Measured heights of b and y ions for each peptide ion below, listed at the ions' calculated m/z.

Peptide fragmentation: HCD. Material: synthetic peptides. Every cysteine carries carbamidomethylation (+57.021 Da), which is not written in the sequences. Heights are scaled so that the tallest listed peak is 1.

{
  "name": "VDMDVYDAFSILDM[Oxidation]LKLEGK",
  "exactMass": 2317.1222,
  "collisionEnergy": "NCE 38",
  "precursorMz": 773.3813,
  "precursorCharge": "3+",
  "data": [[147.11,0.269,"y1"],[204.13,0.537,"y2"],[215.10,1.000,"b2"],[333.18,0.165,"y3"],[346.14,0.285,"b3"],[446.26,0.327,"y4"],[461.17,0.370,"b4"],[531.80,0.046,"y9^2"],[574.36,0.297,"y5"],[588.34,0.067,"y10^2"],[687.44,0.146,"y6"],[740.91,0.043,"y13^2"],[834.48,0.168,"y7"],[949.50,0.216,"y8"],[1062.59,0.223,"y9"],[1175.67,0.055,"y10"],[1262.70,0.171,"y11"]]
}

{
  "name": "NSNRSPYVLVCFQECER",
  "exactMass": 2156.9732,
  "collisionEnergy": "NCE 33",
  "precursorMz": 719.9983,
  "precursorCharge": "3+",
  "data": [[175.12,0.703,"y1"],[459.73,0.221,"b8^2"],[464.19,0.233,"y3"],[593.23,0.227,"y4"],[721.29,0.402,"y5"],[819.37,0.654,"b7"],[868.36,0.575,"y6"],[918.44,0.667,"b8"],[1028.39,1.000,"y7"],[1031.53,0.392,"b9"],[1127.46,0.476,"y8"],[1240.54,0.184,"y9"]]
}

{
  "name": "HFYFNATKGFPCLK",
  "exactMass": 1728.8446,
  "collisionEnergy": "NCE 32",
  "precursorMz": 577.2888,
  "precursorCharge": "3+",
  "data": [[147.11,0.937,"y1"],[260.20,0.373,"y2"],[285.13,0.669,"b2"],[420.23,0.077,"y3"],[425.24,0.114,"y7^2"],[448.20,0.361,"b3"],[517.28,1.000,"y4"],[568.30,0.117,"y10^2"],[595.27,0.244,"b4"],[607.29,0.156,"b10^2"],[641.83,0.131,"y11^2"],[664.35,0.234,"y5"],[709.31,0.303,"b5"],[721.37,0.808,"y6"],[723.37,0.250,"y12^2"],[735.83,0.076,"b12^2"],[780.35,0.278,"b6"],[796.90,0.242,"y13^2"],[849.47,0.357,"y7"],[881.39,0.072,"b7"],[950.51,0.173,"y8"],[1021.55,0.099,"y9"],[1135.59,0.092,"y10"]]
}

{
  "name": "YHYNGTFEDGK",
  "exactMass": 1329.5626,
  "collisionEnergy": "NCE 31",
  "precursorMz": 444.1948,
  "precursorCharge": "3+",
  "data": [[147.11,0.192,"y1"],[204.13,0.919,"y2"],[289.62,0.017,"b4^2"],[298.14,0.118,"y5^2"],[301.13,1.000,"b2"],[319.16,0.640,"y3"],[448.20,0.629,"y4"],[464.19,0.284,"b3"],[578.24,0.082,"b4"],[595.27,0.871,"y5"],[635.26,0.233,"b5"],[696.32,0.059,"y6"],[736.30,0.072,"b6"]]
}

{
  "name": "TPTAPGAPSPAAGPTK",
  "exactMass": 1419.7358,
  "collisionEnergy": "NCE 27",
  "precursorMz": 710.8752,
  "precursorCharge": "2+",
  "data": [[147.11,0.044,"y1"],[199.11,0.141,"b2"],[300.16,0.106,"b3"],[371.19,0.392,"b4"],[402.23,0.035,"y4"],[473.27,0.033,"y5"],[525.78,0.348,"y12^2"],[561.30,0.092,"y13^2"],[596.30,0.100,"b7"],[641.36,0.053,"y7"],[660.35,0.135,"y15^2"],[825.45,0.342,"y9"],[896.48,0.052,"y10"],[953.51,0.143,"y11"],[1050.56,1.000,"y12"],[1121.59,0.074,"y13"],[1222.64,0.055,"y14"]]
}

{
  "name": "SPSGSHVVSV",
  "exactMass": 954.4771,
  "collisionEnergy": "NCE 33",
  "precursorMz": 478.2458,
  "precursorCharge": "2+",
  "data": [[118.09,0.276,"y1"],[185.09,0.477,"b2"],[205.12,1.000,"y2"],[272.12,0.050,"b3"],[277.12,0.219,"b6^2"],[304.19,0.053,"y3"],[326.66,0.291,"b7^2"],[329.15,0.015,"b4"],[376.19,0.237,"b8^2"],[416.18,0.021,"b5"],[419.71,0.043,"b9^2"],[434.73,0.218,"y9^2"],[540.31,0.053,"y5"],[553.24,0.690,"b6"],[627.35,0.017,"y6"],[652.30,0.681,"b7"],[684.37,0.060,"y7"],[751.37,0.280,"b8"],[771.40,0.326,"y8"],[838.41,0.078,"b9"],[868.45,0.032,"y9"]]
}

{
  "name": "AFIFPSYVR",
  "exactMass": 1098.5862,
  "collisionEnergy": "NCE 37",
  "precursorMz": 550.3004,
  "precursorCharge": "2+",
  "data": [[175.12,0.506,"y1"],[219.11,0.903,"b2"],[311.17,0.248,"y5^2"],[332.20,0.078,"b3"],[524.28,0.225,"y4"],[621.34,1.000,"y5"],[768.40,0.557,"y6"],[881.49,0.296,"y7"]]
}

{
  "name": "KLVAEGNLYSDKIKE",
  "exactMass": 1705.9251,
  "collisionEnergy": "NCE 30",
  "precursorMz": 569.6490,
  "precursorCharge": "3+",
  "data": [[148.06,0.421,"y1"],[242.19,0.213,"b2"],[259.17,0.069,"y4^2"],[276.16,0.381,"y2"],[299.68,0.012,"b6^2"],[316.68,0.024,"y5^2"],[341.25,0.161,"b3"],[356.70,0.064,"b7^2"],[360.20,0.118,"y6^2"],[389.24,0.114,"y3"],[412.29,0.094,"b4"],[413.25,0.076,"b8^2"],[441.73,0.262,"y7^2"],[494.78,0.010,"b9^2"],[498.27,0.096,"y8^2"],[517.33,0.133,"y4"],[538.29,0.020,"b10^2"],[541.33,0.138,"b5"],[555.30,0.038,"y9^2"],[583.81,0.094,"y10^2"],[598.36,0.137,"b6"],[632.36,0.175,"y5"],[648.33,0.126,"y11^2"],[659.85,0.029,"b12^2"],[683.85,0.307,"y12^2"],[712.40,0.852,"b7"],[716.40,0.127,"b13^2"],[719.39,1.000,"y6"],[733.38,0.461,"y13^2"],[780.44,0.088,"b14^2"],[789.92,0.240,"y14^2"],[825.48,0.596,"b8"],[882.46,0.574,"y7"],[988.55,0.035,"b9"],[995.54,0.070,"y8"],[1075.58,0.019,"b10"],[1109.58,0.015,"y9"],[1166.61,0.054,"y10"],[1190.61,0.083,"b11"],[1295.65,0.025,"y11"],[1318.70,0.016,"b12"],[1366.68,0.018,"y12"]]
}